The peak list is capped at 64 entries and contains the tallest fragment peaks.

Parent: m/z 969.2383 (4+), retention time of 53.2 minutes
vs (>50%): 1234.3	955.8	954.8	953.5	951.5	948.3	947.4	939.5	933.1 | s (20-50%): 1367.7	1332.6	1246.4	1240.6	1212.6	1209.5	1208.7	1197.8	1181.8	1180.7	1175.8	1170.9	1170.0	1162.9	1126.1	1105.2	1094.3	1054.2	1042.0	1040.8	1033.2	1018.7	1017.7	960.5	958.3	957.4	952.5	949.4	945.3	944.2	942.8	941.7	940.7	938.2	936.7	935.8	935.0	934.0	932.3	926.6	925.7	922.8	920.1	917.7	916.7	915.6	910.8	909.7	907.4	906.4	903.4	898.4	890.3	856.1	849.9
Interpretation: HLVDEPQNLIKQNC(+57.02)DQFEK(+58.01)LGEYGFQNALIVR - 30% / HLVDEPQNLIK(+58.01)QNC(+57.02)DQFEKLGEYGFQNALIVR - 15%
Peak identities (top candidate): 960.5 (y8), 1017.7 (y9), 1180.7 (y10), 1040.8 (b17^2), 1105.2 (b18^2), 856.1 (b21^3), 1181.8 (y10 13C)

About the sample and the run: Species sampled: Staphylococcus aureus. Sample details: genotype: srtA deletion; treatment: albumin bait; extract: albumin pull-down. The digestion used trypsin. These are CID spectra acquired on LTQ Orbitrap Elite. Fragments were measured at unit resolution, so match them within 0.5 m/z.